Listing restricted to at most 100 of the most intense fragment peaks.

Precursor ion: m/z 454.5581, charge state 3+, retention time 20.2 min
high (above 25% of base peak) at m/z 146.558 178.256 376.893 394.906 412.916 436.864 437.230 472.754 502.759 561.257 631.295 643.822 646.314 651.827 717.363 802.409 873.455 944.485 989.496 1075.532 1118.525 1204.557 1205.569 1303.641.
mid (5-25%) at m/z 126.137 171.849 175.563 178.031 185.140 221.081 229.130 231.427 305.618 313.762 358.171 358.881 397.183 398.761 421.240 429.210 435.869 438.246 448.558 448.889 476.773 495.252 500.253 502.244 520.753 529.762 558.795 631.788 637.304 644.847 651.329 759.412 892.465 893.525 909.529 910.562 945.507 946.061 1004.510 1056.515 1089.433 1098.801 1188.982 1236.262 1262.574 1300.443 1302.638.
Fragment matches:
1004.510,y8
502.759,y8^2+
561.257,z5
717.363,z6
529.762,b9^2+
646.314,c5
802.409,c6
873.455,c7
437.230,c7^2+
944.485,c8
472.754,c8^2+
1075.532,c9
1204.557,c10
989.496,z8+H
520.753,b9-H2O^2+
448.558,prec-H2O^3+
448.889,prec-NH3^3+
1205.569,c10 iso1
ID: EVEDRRAAMER
Estimated confidence: secure, 99%
Other possibilities: none found
Modifications: none; Share of listed intensity explained: 41%; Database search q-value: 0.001; Protein's organism: Homo sapiens; Precursor neutral mass: 1360.652 Da

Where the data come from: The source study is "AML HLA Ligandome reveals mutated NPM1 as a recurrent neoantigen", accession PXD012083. The origin of the sample is Homo sapiens. Keep in mind that nobody digested this sample with a protease before measuring it. Precursors were fragmented using EThcD.